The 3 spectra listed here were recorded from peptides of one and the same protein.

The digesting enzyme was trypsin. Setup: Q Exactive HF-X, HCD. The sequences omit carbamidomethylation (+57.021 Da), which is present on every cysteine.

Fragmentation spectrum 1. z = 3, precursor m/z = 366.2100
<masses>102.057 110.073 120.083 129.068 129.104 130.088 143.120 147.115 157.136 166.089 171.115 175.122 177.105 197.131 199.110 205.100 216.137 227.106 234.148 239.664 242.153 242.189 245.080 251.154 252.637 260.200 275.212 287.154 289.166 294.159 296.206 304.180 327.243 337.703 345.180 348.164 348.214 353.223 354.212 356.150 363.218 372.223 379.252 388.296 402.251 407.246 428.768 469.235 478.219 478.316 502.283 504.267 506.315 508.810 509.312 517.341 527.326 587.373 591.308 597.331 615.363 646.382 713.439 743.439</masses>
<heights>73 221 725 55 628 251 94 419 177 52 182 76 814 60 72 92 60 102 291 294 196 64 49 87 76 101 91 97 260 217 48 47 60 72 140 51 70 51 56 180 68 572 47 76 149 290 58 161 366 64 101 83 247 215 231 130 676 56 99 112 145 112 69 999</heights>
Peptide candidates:
1. GVHLVIDESK (99%)
Peak annotations: 102.057 (immonium E), 110.073 (immonium H), 129.104 (a2), 130.088 (y1-17), 147.115 (y1), 216.137 (y2-18), 234.148 (y2), 287.154 (y5-18^2), 294.159 (b3), 345.180 (y3-18), 379.252 (a4), 407.246 (b4), 478.219 (y4), 478.316 (a5), 506.315 (b5), 591.308 (y5)

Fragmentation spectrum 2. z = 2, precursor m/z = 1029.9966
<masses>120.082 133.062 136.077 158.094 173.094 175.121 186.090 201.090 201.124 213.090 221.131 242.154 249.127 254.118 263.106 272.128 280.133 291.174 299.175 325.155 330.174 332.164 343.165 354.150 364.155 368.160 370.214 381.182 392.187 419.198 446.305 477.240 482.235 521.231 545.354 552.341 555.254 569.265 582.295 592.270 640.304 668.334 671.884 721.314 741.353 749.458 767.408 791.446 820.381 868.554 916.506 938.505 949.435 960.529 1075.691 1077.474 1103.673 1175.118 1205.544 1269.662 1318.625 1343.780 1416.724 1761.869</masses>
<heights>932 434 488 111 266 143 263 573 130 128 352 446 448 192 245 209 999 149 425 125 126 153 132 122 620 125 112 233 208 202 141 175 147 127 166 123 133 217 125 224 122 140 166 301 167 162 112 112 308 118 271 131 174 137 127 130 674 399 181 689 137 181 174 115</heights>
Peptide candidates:
1. AEYLDEVEQQLTASTTFN (99%)
Peak annotations: 120.082 (immonium F), 133.062 (y1), 136.077 (immonium Y), 173.094 (a2), 201.090 (b2), 221.131 (int TF-28), 242.154 (int QL), 249.127 (int TF), 263.106 (y2-17), 280.133 (y2), 364.155 (b3), 370.214 (int QQL), 381.182 (y3), 392.187 (int YLD), 477.240 (b4), 482.235 (y4), 521.231 (int EYLD), 569.265 (y5), 592.270 (b5), 640.304 (y6), 721.314 (b6), 741.353 (y7), 820.381 (b7), 949.435 (b8), 1205.544 (b10), 1318.625 (b11)

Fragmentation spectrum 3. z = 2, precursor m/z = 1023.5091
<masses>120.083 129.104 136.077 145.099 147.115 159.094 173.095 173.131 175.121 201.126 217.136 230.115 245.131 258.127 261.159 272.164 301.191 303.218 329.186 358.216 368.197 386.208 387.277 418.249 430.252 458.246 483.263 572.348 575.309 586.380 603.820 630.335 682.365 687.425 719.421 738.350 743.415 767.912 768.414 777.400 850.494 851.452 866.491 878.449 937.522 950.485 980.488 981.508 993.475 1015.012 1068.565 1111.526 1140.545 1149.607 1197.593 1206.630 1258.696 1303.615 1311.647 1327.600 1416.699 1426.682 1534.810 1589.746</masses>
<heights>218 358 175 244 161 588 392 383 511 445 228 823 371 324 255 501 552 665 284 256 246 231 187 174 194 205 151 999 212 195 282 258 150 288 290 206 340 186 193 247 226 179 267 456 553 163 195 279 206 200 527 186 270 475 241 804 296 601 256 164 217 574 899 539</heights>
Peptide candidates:
1. FPISNAIYFDTPFDDKR (90%)
Peak annotations: 120.083 (immonium F), 136.077 (immonium Y), 175.121 (y1), 217.136 (a2), 245.131 (b2), 303.218 (y2), 358.216 (b3), 386.208 (int ISNA), 418.249 (y3), 483.263 (int PISNA), 630.335 (b6), 743.415 (b7), 777.400 (y6), 878.449 (y7), 993.475 (y8), 1140.545 (y9), 1303.615 (y10), 1416.699 (y11)
Probably mixed in: TVAWYDNEMSYTAQLVR [z=2] - 201.126 (b2), 272.164 (b3), 387.277 (y3), 458.246 (b4), 687.425 (y6), 850.494 (y7), 937.522 (y8), 1068.565 (y9), 1311.647 (y11), 1426.682 (y12), 1589.746 (y13)

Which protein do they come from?
Alpha-glycerophosphate oxidase (RAK27_15370, A0AAW9JXK7, Carnobacterium maltaromaticum).

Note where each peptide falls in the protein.
GVHLVIDESK (255-264), FPISNAIYFDTPFDDKR (265-281), AEYLDEVEQQLTASTTFN (533-550).

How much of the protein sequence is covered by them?
The covered part amounts to 45 of 550 residues (8%).